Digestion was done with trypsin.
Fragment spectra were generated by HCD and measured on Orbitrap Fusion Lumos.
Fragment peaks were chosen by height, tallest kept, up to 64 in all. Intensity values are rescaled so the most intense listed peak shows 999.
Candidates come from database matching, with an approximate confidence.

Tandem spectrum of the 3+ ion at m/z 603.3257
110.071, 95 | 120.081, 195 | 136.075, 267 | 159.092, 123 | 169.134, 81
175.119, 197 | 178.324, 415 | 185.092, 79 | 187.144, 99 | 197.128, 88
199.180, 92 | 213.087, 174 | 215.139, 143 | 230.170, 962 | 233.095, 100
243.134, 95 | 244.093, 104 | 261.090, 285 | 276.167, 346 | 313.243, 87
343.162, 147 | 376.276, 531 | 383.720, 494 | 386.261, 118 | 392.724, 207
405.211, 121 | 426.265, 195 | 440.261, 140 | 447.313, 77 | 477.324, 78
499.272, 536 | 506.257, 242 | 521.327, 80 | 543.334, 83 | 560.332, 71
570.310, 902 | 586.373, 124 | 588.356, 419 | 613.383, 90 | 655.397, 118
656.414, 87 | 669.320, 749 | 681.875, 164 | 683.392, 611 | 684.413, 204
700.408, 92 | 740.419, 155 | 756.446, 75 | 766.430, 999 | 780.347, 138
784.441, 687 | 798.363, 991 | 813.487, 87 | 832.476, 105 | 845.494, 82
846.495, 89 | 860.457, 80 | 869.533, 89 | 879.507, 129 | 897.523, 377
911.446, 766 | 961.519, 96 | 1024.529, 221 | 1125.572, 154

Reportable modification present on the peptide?
Yes - a TMT 6/10/11-plex tag on the N-terminus.

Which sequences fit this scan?
[TMT6plex]-GPDALTLLEYTETR
Match confidence: 99%
Next best: none in contention

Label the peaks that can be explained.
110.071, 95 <unassigned> | 120.081, 195 <unassigned> | 136.075, 267 <immonium Y> | 159.092, 123 <unassigned> | 169.134, 81 <unassigned>
175.119, 197 <y_1> | 178.324, 415 <unassigned> | 185.092, 79 <int(PD-CO)> | 187.144, 99 <int(LT-CO)> | 197.128, 88 <int(LT-H2O)>
199.180, 92 <unassigned> | 213.087, 174 <int(PD)> | 215.139, 143 <int(LT)> | 230.170, 962 <cleaved tag> | 233.095, 100 <unassigned>
243.134, 95 <int(LE)> | 244.093, 104 <unassigned> | 261.090, 285 <unassigned> | 276.167, 346 <y_2> | 313.243, 87 <unassigned>
343.162, 147 <unassigned> | 376.276, 531 <unassigned> | 383.720, 494 <unassigned> | 386.261, 118 <unassigned> | 392.724, 207 <unassigned>
405.211, 121 <y_3> | 426.265, 195 <unassigned> | 440.261, 140 <unassigned> | 447.313, 77 <unassigned> | 477.324, 78 <unassigned>
499.272, 536 <b_3> | 506.257, 242 <y_4> | 521.327, 80 <unassigned> | 543.334, 83 <unassigned> | 560.332, 71 <unassigned>
570.310, 902 <b_4> | 586.373, 124 <unassigned> | 588.356, 419 <unassigned> | 613.383, 90 <unassigned> | 655.397, 118 <a_5>
656.414, 87 <unassigned> | 669.320, 749 <y_5> | 681.875, 164 <unassigned> | 683.392, 611 <b_5> | 684.413, 204 <unassigned>
700.408, 92 <unassigned> | 740.419, 155 <unassigned> | 756.446, 75 <a_6> | 766.430, 999 <b_6-H2O> | 780.347, 138 <y_6-H2O>
784.441, 687 <b_6> | 798.363, 991 <y_6> | 813.487, 87 <unassigned> | 832.476, 105 <unassigned> | 845.494, 82 <unassigned>
846.495, 89 <unassigned> | 860.457, 80 <unassigned> | 869.533, 89 <a_7> | 879.507, 129 <b_7-H2O> | 897.523, 377 <b_7>
911.446, 766 <y_7> | 961.519, 96 <unassigned> | 1024.529, 221 <y_8> | 1125.572, 154 <y_9>

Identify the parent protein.
CDK5 regulatory subunit-associated protein 3 (CDK5RAP3, Q96JB5), residues 337 to 350.

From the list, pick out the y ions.
y1, y2, y3, y4, y5, y6, y7, y8 and y9.